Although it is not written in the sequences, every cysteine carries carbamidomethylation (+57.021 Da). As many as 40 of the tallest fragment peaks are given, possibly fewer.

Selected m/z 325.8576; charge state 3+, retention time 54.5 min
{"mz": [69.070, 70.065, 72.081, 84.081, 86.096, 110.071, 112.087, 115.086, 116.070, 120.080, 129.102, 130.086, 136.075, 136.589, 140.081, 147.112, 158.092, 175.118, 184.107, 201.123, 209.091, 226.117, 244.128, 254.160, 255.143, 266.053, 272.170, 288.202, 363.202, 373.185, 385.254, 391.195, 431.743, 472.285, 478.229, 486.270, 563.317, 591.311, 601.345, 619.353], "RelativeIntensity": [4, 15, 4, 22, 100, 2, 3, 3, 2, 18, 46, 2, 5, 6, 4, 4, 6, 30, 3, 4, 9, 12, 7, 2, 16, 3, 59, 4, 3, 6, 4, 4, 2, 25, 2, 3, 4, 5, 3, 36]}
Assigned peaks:
y1	175.118
y2	272.170
y2++	136.589
y3	385.254
y4	472.285
y5	619.353
y7++	431.743
b5	591.311
y1-NH3	158.092
y2-H2O	254.160
y2-NH3	255.143
y5-H2O	601.345
b4-H2O	486.270
b4-NH3++	244.128
a2	201.123
a5	563.317
internal KFS	363.202
internal DKF	391.195
internal DKFS	478.229
imm. P	70.065
imm. K-NH3	84.081
imm. L/I	86.096
imm. R-NH3	112.087
imm. F	120.080
Top candidate: LDKFSIPR - very high
PTMs: none; Theoretical neutral mass: 974.5549 Da; Bonds covered: 6 of 7; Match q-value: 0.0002; Protein match: long-chain-fatty-acid--CoA ligase (MEDL_7214, A0A8S3Q9C2); Taxon: Mytilus edulis; Precursor neutral mass: 974.551 Da; Stretches of unproven order: D2-K3

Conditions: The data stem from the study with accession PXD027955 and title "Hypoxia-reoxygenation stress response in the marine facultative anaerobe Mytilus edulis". The sample was taken from Mytilus edulis. Sample details: material: digestive gland mitochondria; extract: phosphoprotein enrichment; treatment: hypoxia-reoxygenation (10 min anoxia, 15 min reoxygenation). Protein digestion was performed with trypsin. Acquired on Q Exactive.